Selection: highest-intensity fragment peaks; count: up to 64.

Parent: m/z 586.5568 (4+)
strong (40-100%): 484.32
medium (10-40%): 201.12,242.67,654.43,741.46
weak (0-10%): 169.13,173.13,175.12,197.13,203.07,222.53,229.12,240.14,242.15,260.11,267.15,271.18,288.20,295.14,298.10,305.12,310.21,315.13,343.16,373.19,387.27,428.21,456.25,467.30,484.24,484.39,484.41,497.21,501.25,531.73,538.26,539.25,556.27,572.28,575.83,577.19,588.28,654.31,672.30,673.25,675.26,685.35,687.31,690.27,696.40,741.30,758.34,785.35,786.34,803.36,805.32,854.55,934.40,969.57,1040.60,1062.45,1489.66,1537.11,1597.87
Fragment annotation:
y4 484.32
y4++ 242.67
y7 741.46
y6 654.43
int(IS) 201.12
b7 803.36
b6 690.27
b5 577.19
int(QL) 242.15
y3 387.27
int(MQ) 260.11
int(DL) 229.12
y1 175.12
y10 1040.60
y2 288.20
int(LQAD) 428.21
b7-NH3 786.34
int(QAD) 315.13
y9 969.57
int(PV-CO) 169.13
b6-NH3 673.25
y4-NH3 467.30
b9 1062.45
b7-H2O 785.35
int(PV) 197.13
y8 854.55
int(LMQ) 373.19
int(IS-CO) 173.13
y11-H2O++ 575.83
y2-NH3 271.18
b8 934.40
y13-H2O++ 696.40
b13 1489.66
int(IPV) 310.21
int(NDLL) 456.25
int(NDL) 343.16
Best hit: MSENDLLMQLQADISGIPVIR
Conf.: 99%
PTMs: none
Chemical formula: C100H171N27O33S2
Calculated mass: 2342.1974 Da
Matched intensity: 84%
Source protein: glycerol kinase (PSYICH_LOCUS2787, A0A9P0CCL2)
Position in protein: 427-447
Precursor neutral mass: 2342.198 Da
Order not fixed by the main ion series: M1-D5, L10-Q11, G16-I17

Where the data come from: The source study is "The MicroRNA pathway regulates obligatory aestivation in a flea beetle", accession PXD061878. This sample is of Psylliodes chrysocephalus origin. Proteolysis: trypsin. These are HCD spectra acquired on Q Exactive.